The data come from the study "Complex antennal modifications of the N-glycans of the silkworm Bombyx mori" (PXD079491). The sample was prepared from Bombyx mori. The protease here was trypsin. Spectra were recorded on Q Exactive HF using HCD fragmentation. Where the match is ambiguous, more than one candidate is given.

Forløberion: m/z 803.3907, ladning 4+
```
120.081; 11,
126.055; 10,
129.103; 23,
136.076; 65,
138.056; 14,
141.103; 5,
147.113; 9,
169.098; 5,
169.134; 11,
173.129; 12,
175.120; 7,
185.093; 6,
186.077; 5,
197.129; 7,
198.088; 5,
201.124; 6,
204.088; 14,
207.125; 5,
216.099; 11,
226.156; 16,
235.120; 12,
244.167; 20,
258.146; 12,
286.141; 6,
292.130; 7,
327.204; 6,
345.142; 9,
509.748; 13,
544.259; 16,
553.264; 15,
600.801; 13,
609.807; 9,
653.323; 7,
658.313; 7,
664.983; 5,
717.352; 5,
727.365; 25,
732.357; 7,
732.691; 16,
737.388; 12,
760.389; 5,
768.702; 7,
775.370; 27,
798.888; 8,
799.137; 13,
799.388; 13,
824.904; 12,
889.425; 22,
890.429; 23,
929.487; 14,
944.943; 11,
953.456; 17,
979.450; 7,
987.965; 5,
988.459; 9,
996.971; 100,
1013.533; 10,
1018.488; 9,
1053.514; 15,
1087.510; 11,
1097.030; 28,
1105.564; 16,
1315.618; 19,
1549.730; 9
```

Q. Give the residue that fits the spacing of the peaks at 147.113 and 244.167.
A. Observed 97.054, residue mass 97.053, matched to proline (P).

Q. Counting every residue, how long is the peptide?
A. Number of residues: 29.

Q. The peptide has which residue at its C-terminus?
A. Lysine (K)

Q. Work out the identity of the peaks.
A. 129.103 (y1-H2O), 136.076 (imm(Y)), 147.113 (y1), 169.134 (int(VP-CO)), 173.129 (int(SI-CO)), 185.093 (int(PS)), 197.129 (int(VP)), 198.088 (int(QS-H2O)), 201.124 (int(SI)), 207.125 (int(PH-CO)), 216.099 (int(QS)), 226.156 (y2-H2O), 235.120 (int(PH)), 244.167 (y2), 292.130 (int(YQ)), 327.204 (b3), 345.142 (int(SQE)), 509.748 (b9++), 544.259 (y5-NH3), 553.264 (b10++), 600.801 (b11-H2O++), 609.807 (b11++), 653.323 (b12++), 658.313 (y12++), 717.352 (b13++), 727.365 (b7), 760.389 (y7), 775.370 (y14++), 798.888 (parent-H2O++++), 799.137 (parent-NH3++++), 799.388 (parent-NH3++++ 13C), 824.904 (y15++), 889.425 (y16++), 890.429 (b8), 944.943 (y17-NH3++), 953.456 (y17++), 1018.488 (b9), 1053.514 (y19++), 1087.510 (b10-H2O), 1097.030 (y20++), 1315.618 (y12), 1549.730 (y14)

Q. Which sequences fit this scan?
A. TPKPSSEYQSISQEVPHPQNTDQASETPK
Confidence: 99%

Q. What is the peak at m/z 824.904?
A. The signal at m/z 824.904 corresponds to y15++, namely the last 15 residues (VPHPQNTDQASETPK), charge 2+.

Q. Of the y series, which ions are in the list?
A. y1, y2, y7, y12, y14, y15, y16, y17, y19 and y20.